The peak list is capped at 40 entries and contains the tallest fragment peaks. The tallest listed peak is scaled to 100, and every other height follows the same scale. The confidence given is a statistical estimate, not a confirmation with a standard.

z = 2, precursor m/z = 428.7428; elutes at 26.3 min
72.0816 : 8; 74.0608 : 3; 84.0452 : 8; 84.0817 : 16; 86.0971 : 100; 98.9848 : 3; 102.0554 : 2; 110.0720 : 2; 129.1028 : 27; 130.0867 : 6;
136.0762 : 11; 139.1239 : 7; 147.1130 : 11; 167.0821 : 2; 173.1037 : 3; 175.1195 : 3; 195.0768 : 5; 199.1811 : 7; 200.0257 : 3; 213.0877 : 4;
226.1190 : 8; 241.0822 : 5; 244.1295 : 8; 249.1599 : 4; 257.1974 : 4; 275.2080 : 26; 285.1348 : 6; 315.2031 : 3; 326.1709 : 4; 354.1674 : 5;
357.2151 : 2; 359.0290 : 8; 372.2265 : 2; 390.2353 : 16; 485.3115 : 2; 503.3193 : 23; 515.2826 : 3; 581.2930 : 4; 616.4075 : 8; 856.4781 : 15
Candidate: [-17.0265]-QEIIDKK
Chance of being right: 99%
Next best: n/a
Mods: cyclisation to pyroglutamate on the N-terminus; Elemental formula: C38H65N9O13; Calculated monoisotopic mass: 855.4702 Da; Measured neutral mass: 855.471 Da; Order not shown by the fragments: Q1-E2
Identified fragments:
y1	147.11
y2	275.21
y3	390.24
y4	503.32
y5	616.41
b2	241.08
b3	354.17
y1-H2O	129.10
y1-NH3	130.09
y2-H2O	257.20
y3-H2O	372.23
y4-H2O	485.31
a1	84.05
a2	213.09
a3	326.17
parent	856.48
int. DK	244.13
int. IDK	357.22
Imm-K-NH3	84.08
Imm-L/I	86.10
Imm-E	102.06

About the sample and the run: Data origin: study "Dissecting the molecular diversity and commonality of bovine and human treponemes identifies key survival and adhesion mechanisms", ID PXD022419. Recorded for this sample: organism: Treponema phagedenis; material: cell pellet. Digestion: trypsin. Instrument used: Q Exactive.